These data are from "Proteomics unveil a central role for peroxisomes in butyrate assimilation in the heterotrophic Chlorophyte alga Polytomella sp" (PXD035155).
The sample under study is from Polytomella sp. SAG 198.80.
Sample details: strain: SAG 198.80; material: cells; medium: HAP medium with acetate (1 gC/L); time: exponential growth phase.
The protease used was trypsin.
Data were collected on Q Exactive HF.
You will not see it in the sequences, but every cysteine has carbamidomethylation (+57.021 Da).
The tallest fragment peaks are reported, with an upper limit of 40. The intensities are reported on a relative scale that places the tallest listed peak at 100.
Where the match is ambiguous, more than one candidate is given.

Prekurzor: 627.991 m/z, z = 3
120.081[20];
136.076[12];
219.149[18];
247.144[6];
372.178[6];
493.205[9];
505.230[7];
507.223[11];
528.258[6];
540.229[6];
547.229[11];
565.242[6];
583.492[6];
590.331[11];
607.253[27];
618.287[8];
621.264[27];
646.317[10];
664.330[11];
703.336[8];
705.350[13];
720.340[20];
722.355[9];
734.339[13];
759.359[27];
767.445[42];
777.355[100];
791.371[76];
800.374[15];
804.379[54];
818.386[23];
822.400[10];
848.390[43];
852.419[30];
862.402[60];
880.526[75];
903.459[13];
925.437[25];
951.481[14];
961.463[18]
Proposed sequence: DKESSALSIVFDASWVK (prob. 90%)
Modified residues: none
Calculated mass: 1880.9520 Da
Intensity explained: 15%
Bonds covered: 6 of 16
Protein match: Protein kinase domain-containing protein (PPAR00522_LOCUS12463, A0A7S0V3Z1)
Residues whose order the peaks leave open: D1-S5, A6-S8, A13-K17
Assigned peaks: 590.331 is y(5); 705.350 is y(6); 852.419 is y(7); 951.481 is y(8); 547.229 is b(5); 818.386 is b(8); 800.374 is b(8)-H2O; 120.081 is F immonium